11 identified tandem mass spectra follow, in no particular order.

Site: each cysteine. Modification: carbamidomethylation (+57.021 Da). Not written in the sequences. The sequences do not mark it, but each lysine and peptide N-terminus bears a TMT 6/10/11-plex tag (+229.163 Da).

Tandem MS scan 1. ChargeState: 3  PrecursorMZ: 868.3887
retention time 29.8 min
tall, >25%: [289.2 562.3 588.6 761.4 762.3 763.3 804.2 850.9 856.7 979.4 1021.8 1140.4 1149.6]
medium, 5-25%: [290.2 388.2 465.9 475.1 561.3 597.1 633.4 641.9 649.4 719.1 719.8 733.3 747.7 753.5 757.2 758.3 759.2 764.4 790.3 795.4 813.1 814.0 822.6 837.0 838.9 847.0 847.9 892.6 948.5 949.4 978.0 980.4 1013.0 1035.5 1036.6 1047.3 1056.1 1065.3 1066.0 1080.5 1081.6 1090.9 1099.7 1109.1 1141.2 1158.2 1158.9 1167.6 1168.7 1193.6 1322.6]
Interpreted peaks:
mz,ion
856.7,b_16++
1021.8,y_22++ or b_19++
762.3,b_14++
289.2,y_3
763.3,y_8
979.4,y_10
562.3,y_6
1035.5,b_9
980.4,y_10 M+1
1056.1,b_20-H2O++
948.5,b_8
1193.6,b_11
764.4,y_8 M+1
1158.2,b_22++
1065.3,b_20++
1167.6,y_12
813.1,b_15++
719.1,b_13++
733.3,b_5
649.4,y_7
641.9,y_13++
1080.5,y_11
388.2,y_4
561.3,b_3
790.3,b_6
1036.6,b_9 M+1
753.5,b_14-H2O++
949.4,b_8 M+1
1081.6,y_11 M+1
1168.7,y_12 M+1
Likeliest peptide: DSEATGSASSAQDSTSENSSSVGGR
Probability correct: 99%
PTMs: only the fixed ones; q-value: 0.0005; Protein: Kinesin-like protein KIF26B (KIF26B, Q2KJY2); Species: Homo sapiens

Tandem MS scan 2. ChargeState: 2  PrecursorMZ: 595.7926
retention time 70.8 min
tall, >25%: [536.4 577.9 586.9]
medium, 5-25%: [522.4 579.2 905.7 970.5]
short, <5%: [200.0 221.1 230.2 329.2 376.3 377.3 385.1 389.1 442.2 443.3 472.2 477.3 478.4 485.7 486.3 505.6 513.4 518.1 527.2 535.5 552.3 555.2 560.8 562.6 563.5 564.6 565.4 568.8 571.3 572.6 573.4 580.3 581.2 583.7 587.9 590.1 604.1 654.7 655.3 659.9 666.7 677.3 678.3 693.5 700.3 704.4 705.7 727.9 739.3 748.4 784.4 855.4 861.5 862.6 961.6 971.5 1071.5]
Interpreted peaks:
mz,ion
586.9,prec-H2O++
536.4,y_5
970.5,b_6
855.4,b_5
655.3,b_3
784.4,b_4
971.5,b_6 M+1
221.1,y_2
329.2,b_1
Likeliest peptide: VYYEADTT
Probability correct: 95%
PTMs: only the fixed ones; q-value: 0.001; Protein: Cytoskeleton-associated protein 2 (CKAP2, Q8WWK9); Species: Homo sapiens

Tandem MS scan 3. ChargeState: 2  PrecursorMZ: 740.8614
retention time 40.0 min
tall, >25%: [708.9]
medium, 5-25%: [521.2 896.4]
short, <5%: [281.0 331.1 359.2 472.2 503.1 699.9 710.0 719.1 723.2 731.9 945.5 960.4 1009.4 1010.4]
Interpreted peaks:
mz,ion
521.2,y_5
960.4,b_6
731.9,prec-H2O++
1009.4,y_9
359.2,b_1
472.2,b_2
1010.4,y_9 M+1
Likeliest peptide: ELPEM(ox)DATSSR
Probability correct: 90%
PTMs: oxidation on M5; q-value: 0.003; Protein: C-Jun-amino-terminal kinase-interacting protein 3 (MAPK8IP3, Q9UPT6); Species: Homo sapiens

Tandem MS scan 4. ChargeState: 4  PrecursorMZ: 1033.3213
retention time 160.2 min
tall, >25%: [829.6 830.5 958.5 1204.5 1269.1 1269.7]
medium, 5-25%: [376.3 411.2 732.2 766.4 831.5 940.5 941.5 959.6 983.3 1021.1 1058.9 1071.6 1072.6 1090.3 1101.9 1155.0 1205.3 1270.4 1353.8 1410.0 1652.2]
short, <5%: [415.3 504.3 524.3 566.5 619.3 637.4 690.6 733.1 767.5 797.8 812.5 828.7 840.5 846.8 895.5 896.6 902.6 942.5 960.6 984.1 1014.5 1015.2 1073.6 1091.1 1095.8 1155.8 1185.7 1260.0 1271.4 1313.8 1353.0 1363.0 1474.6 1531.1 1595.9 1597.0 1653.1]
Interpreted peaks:
mz,ion
1269.1,b_19++
829.6,y_5
958.5,y_6
830.5,y_5 M+1
1204.5,b_18++
959.6,y_6 M+1
940.5,y_6-H2O
1071.6,y_7
1090.3,b_16++
376.3,y_1
1353.0,b_21++
504.3,y_2
619.3,y_3
1595.9,b_13
1597.0,b_13 M+1
812.5,y_5-NH3
415.3,y_5++
1313.8,y_9
Likeliest peptide: YIAIASTTVETTDPEKEVEPALELLEPIDQK
Probability correct: 99%
PTMs: only the fixed ones; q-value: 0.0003; Protein: Rab GDP dissociation inhibitor alpha (GDI1, P31150); Species: Homo sapiens

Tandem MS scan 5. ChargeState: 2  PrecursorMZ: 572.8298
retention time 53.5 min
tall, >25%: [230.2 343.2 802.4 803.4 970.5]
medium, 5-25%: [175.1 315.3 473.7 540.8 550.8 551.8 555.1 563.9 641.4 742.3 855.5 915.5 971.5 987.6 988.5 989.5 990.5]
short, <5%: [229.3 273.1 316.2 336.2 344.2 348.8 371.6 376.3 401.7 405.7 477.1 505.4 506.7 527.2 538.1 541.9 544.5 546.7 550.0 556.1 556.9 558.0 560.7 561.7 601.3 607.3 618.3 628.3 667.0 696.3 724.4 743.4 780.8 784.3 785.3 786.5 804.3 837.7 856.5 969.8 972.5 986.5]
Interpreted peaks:
mz,ion
802.4,y_7
343.2,b_1
970.5,b_7
803.4,y_7 M+1
315.3,a_1
563.9,prec-H2O++
971.5,b_7 M+1
175.1,y_1
742.3,b_5
855.5,b_6
641.4,b_4
724.4,b_5-H2O
784.3,y_7-H2O
527.2,b_3
273.1,y_2-NH3
601.3,y_5-NH3
856.5,b_6 M+1
743.4,b_5 M+1
Likeliest peptide: LPSNTLDR
Probability correct: 99%
PTMs: only the fixed ones; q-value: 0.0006; Protein: DNA-dependent protein kinase catalytic subunit (PRKDC, P78527); Species: Homo sapiens

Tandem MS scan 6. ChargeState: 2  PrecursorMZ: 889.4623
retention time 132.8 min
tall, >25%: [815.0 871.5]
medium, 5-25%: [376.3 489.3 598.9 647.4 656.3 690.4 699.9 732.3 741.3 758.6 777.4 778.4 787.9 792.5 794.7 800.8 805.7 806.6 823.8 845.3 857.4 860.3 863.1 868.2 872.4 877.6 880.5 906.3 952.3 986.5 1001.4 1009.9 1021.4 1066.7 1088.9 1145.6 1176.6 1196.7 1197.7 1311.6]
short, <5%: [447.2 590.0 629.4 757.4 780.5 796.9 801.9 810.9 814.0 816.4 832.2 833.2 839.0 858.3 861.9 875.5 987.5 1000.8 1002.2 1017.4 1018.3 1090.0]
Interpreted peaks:
mz,ion
1196.7,b_10
986.5,b_8
1311.6,b_11
792.5,y_7
1197.7,b_10 M+1
1021.4,y_10
757.4,b_5
629.4,b_4
987.5,b_8 M+1
Likeliest peptide: ALSQQDGGPLDSTFI
Probability correct: 90%
PTMs: only the fixed ones; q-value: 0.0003; Protein: Suppressor APC domain-containing protein 2 (SAPCD2, Q86UD0); Species: Homo sapiens

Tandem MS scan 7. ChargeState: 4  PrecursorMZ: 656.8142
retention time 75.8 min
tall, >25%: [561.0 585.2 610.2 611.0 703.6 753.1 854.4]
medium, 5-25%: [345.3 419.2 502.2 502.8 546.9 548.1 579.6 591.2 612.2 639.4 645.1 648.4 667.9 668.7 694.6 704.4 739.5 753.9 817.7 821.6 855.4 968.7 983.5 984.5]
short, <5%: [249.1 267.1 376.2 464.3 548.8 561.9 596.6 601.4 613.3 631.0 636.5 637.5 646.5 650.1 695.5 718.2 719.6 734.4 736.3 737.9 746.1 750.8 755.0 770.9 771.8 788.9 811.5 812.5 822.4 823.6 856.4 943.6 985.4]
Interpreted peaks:
mz,ion
703.6,y_12++ or b_10++
753.1,y_13++
561.0,b_7++
854.4,b_5
610.2,y_10++ or b_8++
548.1,y_14+++
983.5,b_6
855.4,b_5 M+1
984.5,b_6 M+1
821.6,y_14++
345.3,y_5++
591.2,y_15+++
502.2,y_8++ or y_13+++
667.9,y_11++
739.5,b_4
419.2,y_3
464.3,b_2
943.6,y_16++
Likeliest peptide: SFFQDEHVADSENAENRPFR
Probability correct: 99%
PTMs: only the fixed ones; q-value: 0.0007; Protein: Protein PRRC2B (PRRC2B, Q5JSZ5); Species: Homo sapiens

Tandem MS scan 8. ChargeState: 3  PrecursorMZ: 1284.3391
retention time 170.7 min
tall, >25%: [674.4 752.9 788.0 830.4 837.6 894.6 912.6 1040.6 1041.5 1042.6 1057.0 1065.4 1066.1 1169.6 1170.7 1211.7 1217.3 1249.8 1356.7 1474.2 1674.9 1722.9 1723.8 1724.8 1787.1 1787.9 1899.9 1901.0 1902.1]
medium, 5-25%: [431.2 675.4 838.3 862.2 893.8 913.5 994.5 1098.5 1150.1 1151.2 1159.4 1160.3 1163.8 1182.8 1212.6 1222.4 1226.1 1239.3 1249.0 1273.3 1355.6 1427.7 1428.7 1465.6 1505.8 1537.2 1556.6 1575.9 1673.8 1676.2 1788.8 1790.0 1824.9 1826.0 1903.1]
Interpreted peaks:
mz,ion
1040.6,y_12
837.6,b_13++
1041.5,y_12 M+1
674.4,y_8
788.0,b_12++
912.6,y_20++
830.4,y_10
1169.6,y_13
1356.7,b_10-H2O
1787.1,b_14
1787.9,b_14 M+1
1170.7,y_13 M+1
1674.9,b_13 M+1
1211.7,b_9
1899.9,b_15
1722.9,y_19
1355.6,y_15
862.2,y_19++
1673.8,b_13
1249.0,b_21++
1212.6,b_9 M+1
1505.8,y_31++
431.2,y_5
1239.3,y_26++
675.4,y_8 M+1
1098.5,b_8
Likeliest peptide: GLDYYTGVIYEAVLLQTPAQAGEEPLGVGSVAAGGR
Probability correct: 90%
PTMs: only the fixed ones; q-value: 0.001; Protein: Histidine--tRNA ligase, cytoplasmic (HARS1, P12081); Species: Homo sapiens

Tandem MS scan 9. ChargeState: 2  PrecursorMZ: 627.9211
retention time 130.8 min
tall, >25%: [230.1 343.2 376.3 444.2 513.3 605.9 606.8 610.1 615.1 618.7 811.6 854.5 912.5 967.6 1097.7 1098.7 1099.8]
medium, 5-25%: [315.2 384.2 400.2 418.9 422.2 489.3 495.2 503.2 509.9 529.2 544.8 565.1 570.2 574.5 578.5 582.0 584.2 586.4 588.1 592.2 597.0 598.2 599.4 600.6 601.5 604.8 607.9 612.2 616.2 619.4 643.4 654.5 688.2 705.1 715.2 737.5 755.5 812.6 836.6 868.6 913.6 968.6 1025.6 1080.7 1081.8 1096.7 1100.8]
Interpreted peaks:
mz,ion
618.7,prec-H2O++
811.6,y_7
912.5,y_8
444.2,b_2
343.2,b_1
967.6,b_7
513.3,a_3
854.5,b_6
737.5,b_5-H2O
755.5,b_5
1080.7,b_8
315.2,a_1
812.6,y_7 M+1
913.6,y_8 M+1
654.5,b_4
601.5,y_5
384.2,y_3-NH3
968.6,b_7 M+1
1081.8,b_8 M+1
836.6,b_6-H2O
Likeliest peptide: LTPLTVLLR
Probability correct: 99%
PTMs: only the fixed ones; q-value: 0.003; Protein: Bromodomain-containing protein 1 (BRD1, O95696); Species: Homo sapiens

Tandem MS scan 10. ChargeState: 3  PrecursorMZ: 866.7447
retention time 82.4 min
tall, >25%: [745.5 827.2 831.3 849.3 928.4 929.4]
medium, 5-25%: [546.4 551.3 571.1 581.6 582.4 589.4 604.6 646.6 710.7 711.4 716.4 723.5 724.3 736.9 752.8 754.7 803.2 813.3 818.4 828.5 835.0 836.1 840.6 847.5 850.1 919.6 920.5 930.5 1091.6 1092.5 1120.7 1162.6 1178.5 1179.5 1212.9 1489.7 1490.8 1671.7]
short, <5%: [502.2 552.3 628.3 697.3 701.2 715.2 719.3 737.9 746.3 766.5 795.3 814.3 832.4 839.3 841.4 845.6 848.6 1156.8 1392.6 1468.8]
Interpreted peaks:
mz,ion
928.4,y_9
827.2,b_13-H2O++
929.4,y_9 M+1
831.3,y_8
745.5,b_12-H2O++
551.3,b_3
919.6,b_7
1091.6,y_10
754.7,b_12++
813.3,y_8-H2O
646.6,b_10++
716.4,y_7
1489.7,b_12-H2O
1120.7,b_19++
546.4,y_10++
1162.6,b_9
840.6,y_15++
1092.5,y_10 M+1
1178.5,y_11
552.3,b_3 M+1
832.4,y_8 M+1
Likeliest peptide: ASYPSAINEEESYPDGNEGAIR
Probability correct: 90%
PTMs: only the fixed ones; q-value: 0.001; Protein: Guanine nucleotide exchange protein SMCR8 (SMCR8, Q8TEV9); Species: Homo sapiens

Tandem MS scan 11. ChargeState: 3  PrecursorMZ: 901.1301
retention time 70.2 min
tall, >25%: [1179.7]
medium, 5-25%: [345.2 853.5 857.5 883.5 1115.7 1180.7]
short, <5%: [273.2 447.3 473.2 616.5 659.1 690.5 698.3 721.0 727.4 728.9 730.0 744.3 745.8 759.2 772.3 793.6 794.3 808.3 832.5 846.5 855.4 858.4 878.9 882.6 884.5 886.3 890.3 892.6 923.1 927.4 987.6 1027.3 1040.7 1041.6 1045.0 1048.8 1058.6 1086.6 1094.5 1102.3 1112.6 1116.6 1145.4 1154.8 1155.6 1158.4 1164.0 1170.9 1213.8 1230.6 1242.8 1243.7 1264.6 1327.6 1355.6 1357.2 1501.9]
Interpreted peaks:
mz,ion
345.2,b_1
857.5,y_8
1242.8,b_11
1102.3,y_21++
832.5,b_6-NH3
1086.6,a_9
1243.7,b_11 M+1
744.3,y_7
923.1,b_16++
616.5,y_6
1230.6,y_11
Likeliest peptide: DPGPPRPPAGATQDEELQGSPLSR
Probability correct: 99%
PTMs: only the fixed ones; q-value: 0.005; Protein: Puratrophin-1 (PLEKHG4, Q58EX7); Species: Homo sapiens

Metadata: organism=Homo sapiens. Sample conditions: strain: SH-SY5Y; material: cell lysate; extract: streptavidin enrichment of probe-labelled proteins. Proteolysis: trypsin. Precursors were fragmented using CID; instrument: Orbitrap Fusion Lumos. Fragment masses are of low resolution, good to about 0.5 m/z.